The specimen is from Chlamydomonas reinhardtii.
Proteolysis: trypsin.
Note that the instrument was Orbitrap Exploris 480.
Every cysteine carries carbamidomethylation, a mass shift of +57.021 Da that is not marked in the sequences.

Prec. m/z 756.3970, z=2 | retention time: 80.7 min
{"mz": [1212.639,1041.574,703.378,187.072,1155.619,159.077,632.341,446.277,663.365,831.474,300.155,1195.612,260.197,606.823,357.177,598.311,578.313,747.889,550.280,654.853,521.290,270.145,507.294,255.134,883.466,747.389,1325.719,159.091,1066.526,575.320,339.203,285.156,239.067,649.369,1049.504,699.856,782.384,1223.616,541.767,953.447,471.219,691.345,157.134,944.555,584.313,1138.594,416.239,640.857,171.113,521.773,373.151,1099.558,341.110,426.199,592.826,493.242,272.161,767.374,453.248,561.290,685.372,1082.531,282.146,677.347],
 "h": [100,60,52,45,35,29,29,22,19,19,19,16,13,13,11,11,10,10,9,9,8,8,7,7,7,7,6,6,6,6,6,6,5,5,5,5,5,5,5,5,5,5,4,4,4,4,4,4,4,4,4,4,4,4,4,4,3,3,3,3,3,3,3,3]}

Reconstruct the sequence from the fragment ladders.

The precursor, m/z 756.3970 with charge state 2+, has neutral mass 1510.779 Da.

y series (read from the C-terminus; start 19.018, water plus a proton):
y2 260.197: +241.179 = tentatively K + L/I, order unknown
y3 446.277: +186.080 = W
y4 575.320: +129.043 = E
y5 632.341: +57.021 = G
y6 703.378: +71.037 = A
y7 831.474: +128.096 = K
y8 944.555: +113.081 = L/I
y9 1041.574: +97.019 = D(-18.01)
y10 1155.619: +114.045 = N
y11 1212.639: +57.020 = G
y12 1325.719: +113.080 = L/I
How far from the last y ion to MH+? 186.07 = tentatively W, or A + D, or E + G, order unknown

We read the b series from the N-terminus, starting from a proton (1.007):
b(n) 187.072: +186.065 = tentatively W, or A + D, or E + G, order unknown
b(n) 300.155: +113.083 = L/I
b(n) 357.177: +57.022 = G
b(n) 471.219: +114.042 = N
b(n) 1066.526: +595.307 = an unresolved gap
How far from the last b ion to MH+ minus water? 427.25 = an unresolved gap

Partial sequence: {186.065}LGND(-h2o)LKAGEW{241.179}. Read L as L or I.

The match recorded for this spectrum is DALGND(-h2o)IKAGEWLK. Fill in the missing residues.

186.065 = DA (calculated 186.064)
241.179 = LK (calculated 241.179)
Peptide mass: 1510.778 Da (calculated).

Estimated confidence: probable
Explained peaks: y2 = 260.20, y3 = 446.28, y4 = 575.32, y5 = 632.34, y6 = 703.38, y7 = 831.47, y7²⁺ = 416.24, y8 = 944.56, y9 = 1041.57, y9²⁺ = 521.29, y10 = 1155.62, y10²⁺ = 578.31, y11 = 1212.64, y11²⁺ = 606.82, y12 = 1325.72, y12²⁺ = 663.37, b2 = 187.07, b3 = 300.16, b4 = 357.18, b5 = 471.22, b11 = 1066.53, y6-H2O = 685.37, y10-NH3 = 1138.59, y11-NH3 = 1195.61, y11-NH3²⁺ = 598.31, y12-NH3²⁺ = 654.85, b3-H2O = 282.15, a2 = 159.08, a3 = 272.16, p-H2O²⁺ = 747.39, p-NH3²⁺ = 747.89, int(LG) = 171.11, int(LGN) = 285.16, int(D(-h2o)IK) = 339.20, int(GEW) = 373.15, int(ND(-h2o)IK) = 453.25, immonium W = 159.09